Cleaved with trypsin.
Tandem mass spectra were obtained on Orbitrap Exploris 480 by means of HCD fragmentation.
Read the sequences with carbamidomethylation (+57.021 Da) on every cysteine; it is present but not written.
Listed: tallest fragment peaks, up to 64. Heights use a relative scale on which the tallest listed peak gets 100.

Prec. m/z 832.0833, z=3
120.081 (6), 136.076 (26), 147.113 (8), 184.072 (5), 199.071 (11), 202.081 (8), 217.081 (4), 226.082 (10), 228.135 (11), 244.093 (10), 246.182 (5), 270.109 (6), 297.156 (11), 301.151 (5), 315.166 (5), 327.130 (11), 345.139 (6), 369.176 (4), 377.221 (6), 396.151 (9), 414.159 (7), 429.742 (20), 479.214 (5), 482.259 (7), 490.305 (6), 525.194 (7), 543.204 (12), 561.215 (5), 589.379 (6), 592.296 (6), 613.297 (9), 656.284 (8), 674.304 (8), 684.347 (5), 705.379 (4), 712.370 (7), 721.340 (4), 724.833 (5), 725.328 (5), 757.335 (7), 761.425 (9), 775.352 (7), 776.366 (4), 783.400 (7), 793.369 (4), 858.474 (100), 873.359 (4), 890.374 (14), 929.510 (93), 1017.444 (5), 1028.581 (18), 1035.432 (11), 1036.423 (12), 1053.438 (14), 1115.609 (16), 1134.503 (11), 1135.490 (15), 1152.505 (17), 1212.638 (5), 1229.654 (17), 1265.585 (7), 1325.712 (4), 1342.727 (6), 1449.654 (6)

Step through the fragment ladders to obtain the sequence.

The precursor, m/z 832.0833 with charge state 3+, has neutral mass 2493.228 Da.

The y series is read from the C-terminus and starts from water plus a proton (19.018):
y1 147.113: +128.095 = K
y2 246.182: +99.069 = V
y3 377.221: +131.039 = M
y4 490.305: +113.084 = L/I
y5 589.379: +99.074 = V
y7 761.425: +172.046 = a gap consistent with D + G
y8 858.474: +97.049 = P
y9 929.510: +71.036 = A
y10 1028.581: +99.071 = V
y11 1115.609: +87.028 = S
y12 1229.654: +114.045 = N
y13 1342.727: +113.073 = L/I
Remainder from the last y ion to MH+: 1151.51 = a stretch that the mass alone does not identify

b ladder (N-terminus first), start = proton (1.007):
b2 244.093: +243.086 = a gap consistent with D + Q, or E + N, or G + W
b3 345.139: +101.046 = T
b5 561.215: +216.076 = a gap consistent with D + T, or E + S
b6 674.304: +113.089 = L/I
b7 775.352: +101.048 = T
b8 890.374: +115.022 = D
b9 1053.438: +163.064 = Y
b10 1152.505: +99.067 = V
b11 1265.585: +113.080 = L/I

Result: [gap 243.086]T[gap 216.076]LTDYVLNSVAP[gap 172.046]VLMVK, incomplete where a mass is shown. Read L as L or I.

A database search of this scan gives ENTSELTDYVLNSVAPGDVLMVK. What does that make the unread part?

243.086 Da is EN, whose residues add up to 243.086.
216.076 Da is SE, whose residues add up to 216.075.
172.046 Da is GD, whose residues add up to 172.048.
Whole peptide: calculated 2493.231 Da, measured 2493.228.

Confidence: 0.99
Annotation:
136.076 imm Y
147.113 y1
184.072 int NS-H2O
199.071 int SE-H2O
202.081 int NS
217.081 int SE
226.082 b2-H2O
228.135 int LN
244.093 b2
246.182 y2
270.109 int PGD
297.156 int LNS-H2O
301.151 int NSV
315.166 int LNS
327.130 b3-H2O
345.139 b3
369.176 int PGDV
377.221 y3
414.159 b4-H2O
429.742 y8++
479.214 int TDYV
482.259 int PGDVL
490.305 y4
543.204 b5-H2O
561.215 b5
589.379 y5
613.297 int PGDVLM
656.284 b6-H2O
674.304 b6
757.335 b7-H2O
761.425 y7
775.352 b7
858.474 y8
890.374 b8
929.510 y9
1028.581 y10
1035.432 b9-H2O
1053.438 b9
1115.609 y11
1134.503 b10-H2O
1135.490 b10-NH3
1152.505 b10
1212.638 y12-NH3
1229.654 y12
1265.585 b11
1325.712 y13-NH3
1342.727 y13